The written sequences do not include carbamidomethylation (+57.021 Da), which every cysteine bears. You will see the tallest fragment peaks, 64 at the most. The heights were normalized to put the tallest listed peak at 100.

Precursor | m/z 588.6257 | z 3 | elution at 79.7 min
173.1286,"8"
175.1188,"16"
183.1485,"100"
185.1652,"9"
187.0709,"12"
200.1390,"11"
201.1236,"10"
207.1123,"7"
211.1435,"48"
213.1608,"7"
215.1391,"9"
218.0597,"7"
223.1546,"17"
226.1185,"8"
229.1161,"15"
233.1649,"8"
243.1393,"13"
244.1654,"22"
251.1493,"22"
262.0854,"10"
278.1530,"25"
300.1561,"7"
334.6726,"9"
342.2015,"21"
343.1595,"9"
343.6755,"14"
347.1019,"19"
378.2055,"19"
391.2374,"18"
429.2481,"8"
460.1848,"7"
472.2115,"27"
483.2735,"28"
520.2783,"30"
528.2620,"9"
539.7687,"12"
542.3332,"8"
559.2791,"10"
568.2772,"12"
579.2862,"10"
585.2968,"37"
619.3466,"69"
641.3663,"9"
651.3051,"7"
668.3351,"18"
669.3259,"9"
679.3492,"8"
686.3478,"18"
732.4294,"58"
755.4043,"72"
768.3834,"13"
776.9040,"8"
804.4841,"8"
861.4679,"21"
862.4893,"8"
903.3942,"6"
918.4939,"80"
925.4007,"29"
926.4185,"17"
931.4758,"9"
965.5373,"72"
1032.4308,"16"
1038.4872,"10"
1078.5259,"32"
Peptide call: NKNDLTCGEIVELMK
Est. probability: 99%
Elemental formula: C73H126N20O26S2; Precursor error: -2.3 ppm; Intensity explained: 51%; Neutral mass: 1762.855 Da; Residues the ladder does not order: N1-D4, M14-K15
Explained peaks:
173.1286,"8" "?"
175.1188,"16" "?"
183.1485,"100" "?"
185.1652,"9" "int IV-CO"
187.0709,"12" "int GE"
200.1390,"11" "?"
201.1236,"10" "int DL-CO"
207.1123,"7" "?"
211.1435,"48" "?"
213.1608,"7" "int IV"
215.1391,"9" "int LT"
218.0597,"7" "int CG"
223.1546,"17" "?"
226.1185,"8" "b2-NH3"
229.1161,"15" "int DL"
233.1649,"8" "?"
243.1393,"13" "?"
244.1654,"22" "?"
251.1493,"22" "?"
262.0854,"10" "int TC"
278.1530,"25" "y2"
300.1561,"7" "int GEI"
334.6726,"9" "b6-H2O++"
342.2015,"21" "int EIV"
343.1595,"9" "int NDL"
343.6755,"14" "b6++"
347.1019,"19" "int CGE"
378.2055,"19" "?"
391.2374,"18" "y3"
429.2481,"8" "?"
460.1848,"7" "int CGEI"
472.2115,"27" "b4"
483.2735,"28" "?"
520.2783,"30" "y4"
528.2620,"9" "?"
539.7687,"12" "y9++"
542.3332,"8" "?"
559.2791,"10" "?"
568.2772,"12" "b5-NH3"
579.2862,"10" "?"
585.2968,"37" "b5"
619.3466,"69" "y5"
641.3663,"9" "?"
651.3051,"7" "?"
668.3351,"18" "b6-H2O"
669.3259,"9" "b6-NH3"
679.3492,"8" "?"
686.3478,"18" "b6"
732.4294,"58" "y6"
755.4043,"72" "?"
768.3834,"13" "?"
776.9040,"8" "?"
804.4841,"8" "?"
861.4679,"21" "y7"
862.4893,"8" "?"
903.3942,"6" "b8"
918.4939,"80" "y8"
925.4007,"29" "?"
926.4185,"17" "?"
931.4758,"9" "?"
965.5373,"72" "?"
1032.4308,"16" "b9"
1038.4872,"10" "?"
1078.5259,"32" "y9"

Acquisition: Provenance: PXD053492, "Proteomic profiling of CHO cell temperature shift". Biological source: Cricetulus griseus. Cells were lysed in RIPA buffer with sonication, then digested with trypsin by semi-automated SP3. Peptides were separated by nano C18 reversed-phase LC with a 150 min gradient and analysed by Orbitrap DDA (top 20 HCD) in positive mode. Sample details: strain: CHO-K1 (monoclonal antibody producing); material: cells; medium: SFM-II; treatment: temperature shift to 31 °C. The peptides come from proteins digested with trypsin. Spectra were recorded on Orbitrap Eclipse using HCD fragmentation.